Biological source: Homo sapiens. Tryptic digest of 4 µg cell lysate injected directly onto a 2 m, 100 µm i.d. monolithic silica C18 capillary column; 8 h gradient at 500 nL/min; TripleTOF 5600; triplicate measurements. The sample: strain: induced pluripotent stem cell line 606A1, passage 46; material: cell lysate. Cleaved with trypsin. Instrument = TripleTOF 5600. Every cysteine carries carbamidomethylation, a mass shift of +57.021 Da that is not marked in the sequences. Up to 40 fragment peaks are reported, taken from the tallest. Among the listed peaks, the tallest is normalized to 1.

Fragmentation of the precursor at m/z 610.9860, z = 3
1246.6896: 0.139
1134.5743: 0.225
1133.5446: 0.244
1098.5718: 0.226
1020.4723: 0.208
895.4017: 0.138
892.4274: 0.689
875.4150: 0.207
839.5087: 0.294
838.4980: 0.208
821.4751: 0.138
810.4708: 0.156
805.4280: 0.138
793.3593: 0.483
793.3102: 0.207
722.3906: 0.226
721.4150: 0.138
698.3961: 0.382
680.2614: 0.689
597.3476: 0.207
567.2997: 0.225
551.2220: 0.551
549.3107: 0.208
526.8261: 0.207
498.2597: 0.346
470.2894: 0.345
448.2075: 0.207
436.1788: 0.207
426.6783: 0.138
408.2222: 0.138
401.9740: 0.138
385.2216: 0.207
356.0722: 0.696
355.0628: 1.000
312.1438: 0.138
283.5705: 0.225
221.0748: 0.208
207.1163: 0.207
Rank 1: VTPSTVLLQVLEDTCR
ID confidence: 0.90
Modifications: only the fixed ones
Precursor error: -10.7 ppm
Matched intensity: 32%
Bond coverage: 6 of 15
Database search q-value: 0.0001
Source protein: Tether containing UBX domain for GLUT4 (ASPSCR1, Q9BZE9)
Location: 26-41
Species: Homo sapiens
Marked peaks: {"551.2220": "y4", "680.2614": "y5", "793.3593": "y6", "892.4274": "y7", "1020.4723": "y8", "1133.5446": "y9", "698.3961": "b7", "567.2997": "b6-H2O"}